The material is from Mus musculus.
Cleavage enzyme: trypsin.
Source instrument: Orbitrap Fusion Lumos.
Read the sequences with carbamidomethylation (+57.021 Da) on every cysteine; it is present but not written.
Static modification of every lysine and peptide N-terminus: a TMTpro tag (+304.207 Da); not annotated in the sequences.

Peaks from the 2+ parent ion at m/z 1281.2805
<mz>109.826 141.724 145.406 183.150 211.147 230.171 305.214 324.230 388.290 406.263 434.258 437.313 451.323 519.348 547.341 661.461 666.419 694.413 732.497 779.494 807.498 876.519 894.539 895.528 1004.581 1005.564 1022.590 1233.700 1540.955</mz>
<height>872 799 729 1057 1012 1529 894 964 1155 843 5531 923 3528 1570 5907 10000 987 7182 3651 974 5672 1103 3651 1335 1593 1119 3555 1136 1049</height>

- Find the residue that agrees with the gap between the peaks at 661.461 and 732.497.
  A difference of 71.036 is observed; it matches alanine (A), residue mass 71.037.

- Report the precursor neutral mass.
  Mass (neutral) 2560.546 Da, computed as (m/z − 1.00728) × 2.

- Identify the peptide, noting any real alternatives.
  EIFLSQPILLELEAPLK (0.99)

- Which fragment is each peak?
  183.150 (internal PI-CO), 211.147 (internal PI), 305.214 (tag ion), 324.230 (internal PIL), 406.263 (a(1)), 434.258 (b(1)), 437.313 (internal PILL), 451.323 (y(1)), 519.348 (a(2)), 547.341 (b(2)), 661.461 (y(3)), 666.419 (a(3)), 694.413 (b(3)), 732.497 (y(4)), 807.498 (b(4)), 876.519 (b(5)-H2O), 894.539 (b(5)), 1004.581 (b(6)-H2O), 1005.564 (b(6)-NH3), 1022.590 (b(6))

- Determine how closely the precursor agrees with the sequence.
  A theoretical m/z of 1281.2761 puts the error at +3.4 ppm.

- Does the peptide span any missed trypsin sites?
  Count: 0.

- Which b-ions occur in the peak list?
  b1, b2, b3, b4, b5 and b6.